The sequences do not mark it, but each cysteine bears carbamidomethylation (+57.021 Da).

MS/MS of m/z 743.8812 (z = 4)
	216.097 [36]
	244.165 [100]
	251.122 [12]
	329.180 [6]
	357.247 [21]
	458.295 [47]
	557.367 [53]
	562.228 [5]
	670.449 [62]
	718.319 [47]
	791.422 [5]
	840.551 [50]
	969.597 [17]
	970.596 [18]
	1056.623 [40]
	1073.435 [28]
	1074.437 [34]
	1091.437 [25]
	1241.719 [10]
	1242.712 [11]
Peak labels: y2 +PK = 244.165, y3 +L = 357.247, y4 +T = 458.295, y5 +V = 557.367, y6 +L = 670.449, y8 +GL = 840.551, y9 +E = 969.597, y10 +S = 1056.623, y12 +NA = 1241.719, b5 = 562.228, b7 +GV = 718.319, b11 = 1091.437, b11-18 = 1073.435, a2 = 251.122, internal-SQ = 216.097, internal-ISQ = 329.180, y9 13C = 970.596, b11-18 13C = 1074.437, y12 13C = 1242.712
Top hit: FMGPEGVGNDSISQIAQNASEGLLVTLPK
Confidence in the match: 90%
Alternative assignments: none close
Mods: none; Elemental formula: C129H210N34O44S; Intensity explained: 99%; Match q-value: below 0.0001; Organism: Pseudomonas putida; Measured neutral mass: 2971.496 Da

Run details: Species of origin: Pseudomonas putida KT2440. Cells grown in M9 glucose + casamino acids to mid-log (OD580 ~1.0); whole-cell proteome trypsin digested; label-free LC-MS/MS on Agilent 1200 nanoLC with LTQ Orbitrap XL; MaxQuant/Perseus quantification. Recorded for this sample: strain: PaW85 (KT2440 isogenic); material: whole cells; genotype: truA deletion; medium: M9 glucose + casamino acids; time: mid-log phase. Protein digestion was performed with trypsin. MS instrument: LTQ Orbitrap XL.